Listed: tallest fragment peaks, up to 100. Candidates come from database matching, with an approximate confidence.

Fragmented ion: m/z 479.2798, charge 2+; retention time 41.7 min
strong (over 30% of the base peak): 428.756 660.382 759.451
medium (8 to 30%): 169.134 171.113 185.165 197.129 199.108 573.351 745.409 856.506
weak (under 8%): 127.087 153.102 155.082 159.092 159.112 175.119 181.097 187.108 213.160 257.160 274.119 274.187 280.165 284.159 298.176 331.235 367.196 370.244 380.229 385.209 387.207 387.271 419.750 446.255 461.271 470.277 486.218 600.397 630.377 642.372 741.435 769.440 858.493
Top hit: TPVSWLVR
Conf.: very strong, 99%
Modifications: none; Mass error: +0.7 ppm; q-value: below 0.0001; Order not fixed by the main ion series: none
Marked peaks:
159.092	W immonium
159.112	internal VS-CO
169.134	internal PV-CO
171.113	a2
175.119	y1
181.097	b2-H2O
185.165	internal LV-CO
187.108	internal VS
197.129	internal PV
199.108	b2
213.160	internal LV
257.160	y2-NH3
274.119	internal SW
274.187	y2
280.165	b3-H2O
284.159	internal PVS
298.176	b3
367.196	b4-H2O
370.244	y3-NH3
380.229	y6++
385.209	b4
387.271	y3
419.750	y7-H2O++
428.756	y7++
470.277	prec-H2O++
573.351	y4
642.372	y5-H2O
660.382	y5
741.435	y6-H2O
759.451	y6
856.506	y7

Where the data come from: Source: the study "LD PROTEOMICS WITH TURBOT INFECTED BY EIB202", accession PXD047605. organism=Scophthalmus maximus. Recorded for this sample: material: liver lipid droplets; time: 48 hours post-injection; treatment: PBS injection (control). Protease used: trypsin. How were the spectra acquired? On Q Exactive HF, using HCD.